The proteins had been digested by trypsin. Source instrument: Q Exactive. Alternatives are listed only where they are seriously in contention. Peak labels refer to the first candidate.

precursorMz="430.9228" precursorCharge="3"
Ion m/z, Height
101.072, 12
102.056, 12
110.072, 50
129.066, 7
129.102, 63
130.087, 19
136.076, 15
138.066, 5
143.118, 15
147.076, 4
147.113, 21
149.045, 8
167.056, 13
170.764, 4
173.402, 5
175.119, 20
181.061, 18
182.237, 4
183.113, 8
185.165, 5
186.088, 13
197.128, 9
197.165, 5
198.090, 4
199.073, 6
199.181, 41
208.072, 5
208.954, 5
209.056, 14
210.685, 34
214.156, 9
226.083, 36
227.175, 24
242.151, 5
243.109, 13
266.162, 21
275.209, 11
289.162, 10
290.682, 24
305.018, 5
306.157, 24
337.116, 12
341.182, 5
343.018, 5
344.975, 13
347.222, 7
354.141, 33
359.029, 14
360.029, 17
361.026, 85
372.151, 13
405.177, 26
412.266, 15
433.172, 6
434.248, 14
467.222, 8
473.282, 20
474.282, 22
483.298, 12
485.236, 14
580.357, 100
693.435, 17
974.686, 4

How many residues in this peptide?
11 amino acid residues.

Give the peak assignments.
m/z 147.113: y1
m/z 275.209: y2
m/z 412.266: y3
m/z 483.298: y4
m/z 242.151: y4(2+)
m/z 580.357: y5
m/z 290.682: y5(2+)
m/z 693.435: y6
m/z 347.222: y6(2+)
m/z 372.151: b3
m/z 485.236: b4
m/z 129.102: y1-H2O
m/z 130.087: y1-NH3
m/z 226.083: b2-H2O
m/z 354.141: b3-H2O
m/z 467.222: b4-H2O
m/z 102.056: a1
m/z 306.157: int. PAH
m/z 434.248: int. PAHK
m/z 101.072: imm. Q
m/z 110.072: imm. H

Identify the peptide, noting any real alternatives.
ENQLILPAHKK [99%]

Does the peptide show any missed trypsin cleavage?
Number missed: 1, directly after K10.

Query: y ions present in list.
y1, y2, y3, y4, y5 and y6.